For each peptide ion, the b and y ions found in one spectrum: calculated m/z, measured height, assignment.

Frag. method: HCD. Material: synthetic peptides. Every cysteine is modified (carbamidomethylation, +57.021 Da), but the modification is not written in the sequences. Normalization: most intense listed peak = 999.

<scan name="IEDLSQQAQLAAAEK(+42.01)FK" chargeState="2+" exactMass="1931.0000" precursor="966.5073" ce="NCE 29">
<peaks>
<p mz="147.113" intensity="60" ion="y1"/>
<p mz="243.134" intensity="260" ion="b2"/>
<p mz="294.181" intensity="200" ion="y2"/>
<p mz="358.161" intensity="999" ion="b3"/>
<p mz="464.287" intensity="310" ion="y3"/>
<p mz="471.245" intensity="140" ion="b4"/>
<p mz="558.277" intensity="90" ion="b5"/>
<p mz="593.329" intensity="270" ion="y4"/>
<p mz="664.366" intensity="440" ion="y5"/>
<p mz="686.336" intensity="80" ion="b6"/>
<p mz="735.404" intensity="460" ion="y6"/>
<p mz="806.441" intensity="689" ion="y7"/>
<p mz="814.394" intensity="120" ion="b7"/>
<p mz="885.431" intensity="100" ion="b8"/>
<p mz="919.525" intensity="440" ion="y8"/>
<p mz="1013.490" intensity="60" ion="b9"/>
<p mz="1047.583" intensity="360" ion="y9"/>
<p mz="1118.620" intensity="689" ion="y10"/>
<p mz="1126.574" intensity="30" ion="b10"/>
<p mz="1246.679" intensity="340" ion="y11"/>
<p mz="1374.738" intensity="150" ion="y12"/>
<p mz="1461.770" intensity="230" ion="y13"/>
</peaks>
</scan>

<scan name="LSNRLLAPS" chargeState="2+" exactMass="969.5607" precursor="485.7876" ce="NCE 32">
<peaks>
<p mz="106.050" intensity="10" ion="y1"/>
<p mz="201.123" intensity="20" ion="b2"/>
<p mz="203.103" intensity="999" ion="y2"/>
<p mz="274.140" intensity="80" ion="y3"/>
<p mz="471.267" intensity="90" ion="b4"/>
<p mz="584.352" intensity="90" ion="b5"/>
<p mz="656.409" intensity="30" ion="y6"/>
<p mz="697.436" intensity="250" ion="b6"/>
<p mz="768.473" intensity="779" ion="b7"/>
<p mz="770.452" intensity="80" ion="y7"/>
<p mz="857.484" intensity="110" ion="y8"/>
</peaks>
</scan>

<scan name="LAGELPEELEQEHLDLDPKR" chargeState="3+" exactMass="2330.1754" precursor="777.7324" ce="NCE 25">
<peaks>
<p mz="175.119" intensity="30" ion="y1"/>
<p mz="185.128" intensity="100" ion="b2"/>
<p mz="242.150" intensity="40" ion="b3"/>
<p mz="371.193" intensity="200" ion="b4"/>
<p mz="400.267" intensity="200" ion="y3"/>
<p mz="484.277" intensity="90" ion="b5"/>
<p mz="515.294" intensity="10" ion="y4"/>
<p mz="628.378" intensity="30" ion="y5"/>
<p mz="690.349" intensity="10" ion="y11²⁺"/>
<p mz="743.405" intensity="20" ion="y6"/>
<p mz="746.891" intensity="30" ion="y12²⁺"/>
<p mz="811.413" intensity="40" ion="y13²⁺"/>
<p mz="856.489" intensity="10" ion="y7"/>
<p mz="875.934" intensity="30" ion="y14²⁺"/>
<p mz="924.460" intensity="999" ion="y15²⁺"/>
<p mz="981.002" intensity="200" ion="y16²⁺"/>
<p mz="993.548" intensity="20" ion="y8"/>
<p mz="1045.524" intensity="20" ion="y17²⁺"/>
<p mz="1074.034" intensity="240" ion="y18²⁺"/>
<p mz="1109.553" intensity="70" ion="y19²⁺"/>
</peaks>
</scan>

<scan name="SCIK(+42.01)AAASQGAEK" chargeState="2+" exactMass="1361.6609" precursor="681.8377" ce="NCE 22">
<peaks>
<p mz="147.113" intensity="80" ion="y1"/>
<p mz="248.070" intensity="400" ion="b2"/>
<p mz="276.155" intensity="90" ion="y2"/>
<p mz="347.193" intensity="30" ion="y3"/>
<p mz="361.154" intensity="280" ion="b3"/>
<p mz="404.214" intensity="150" ion="y4"/>
<p mz="501.764" intensity="50" ion="y10²⁺"/>
<p mz="531.260" intensity="559" ion="b4"/>
<p mz="532.273" intensity="190" ion="y5"/>
<p mz="558.306" intensity="460" ion="y11²⁺"/>
<p mz="602.297" intensity="410" ion="b5"/>
<p mz="619.305" intensity="410" ion="y6"/>
<p mz="638.322" intensity="80" ion="y12²⁺"/>
<p mz="673.334" intensity="509" ion="b6"/>
<p mz="690.342" intensity="529" ion="y7"/>
<p mz="744.371" intensity="270" ion="b7"/>
<p mz="761.379" intensity="789" ion="y8"/>
<p mz="831.403" intensity="80" ion="b8"/>
<p mz="832.416" intensity="999" ion="y9"/>
<p mz="959.461" intensity="60" ion="b9"/>
<p mz="1002.521" intensity="619" ion="y10"/>
<p mz="1016.483" intensity="30" ion="b10"/>
<p mz="1087.520" intensity="60" ion="b11"/>
<p mz="1115.605" intensity="280" ion="y11"/>
<p mz="1216.563" intensity="60" ion="b12"/>
</peaks>
</scan>